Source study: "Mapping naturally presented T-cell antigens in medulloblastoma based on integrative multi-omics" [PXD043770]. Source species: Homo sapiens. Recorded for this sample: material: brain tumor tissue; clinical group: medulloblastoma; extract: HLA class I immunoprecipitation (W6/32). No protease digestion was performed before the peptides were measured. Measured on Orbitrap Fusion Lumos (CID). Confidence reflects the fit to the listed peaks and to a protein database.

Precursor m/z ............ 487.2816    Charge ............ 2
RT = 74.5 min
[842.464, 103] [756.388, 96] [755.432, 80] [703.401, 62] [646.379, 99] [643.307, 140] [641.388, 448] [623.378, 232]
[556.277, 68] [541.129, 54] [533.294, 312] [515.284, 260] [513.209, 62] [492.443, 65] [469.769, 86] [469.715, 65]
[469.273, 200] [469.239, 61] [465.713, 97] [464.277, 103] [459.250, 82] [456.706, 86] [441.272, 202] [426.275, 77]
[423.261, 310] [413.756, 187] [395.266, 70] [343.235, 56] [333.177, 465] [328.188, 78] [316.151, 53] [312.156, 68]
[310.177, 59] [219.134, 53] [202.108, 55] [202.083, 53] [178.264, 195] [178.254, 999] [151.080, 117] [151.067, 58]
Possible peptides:
1. EVVISINSL (high, 99%)
Mods: none
Chemical formula: C43H76N10O15
Explained intensity: 47%
Cleavages seen: 5 of 8
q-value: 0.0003
Protein: Neutral alpha-glucosidase C (GANC, Q8TET4)
Protein's organism: Homo sapiens
Assignments: 202.083 -> int(NS) | 219.134 -> y2 | 310.177 -> b3-H2O | 316.151 -> y3-NH3 | 328.188 -> b3 | 333.177 -> y3 | 423.261 -> b4-H2O | 441.272 -> b4 | 515.284 -> y5-H2O | 533.294 -> y5 | 623.378 -> b6-H2O | 641.388 -> b6 | 646.379 -> y6 | 755.432 -> b7 | 842.464 -> b8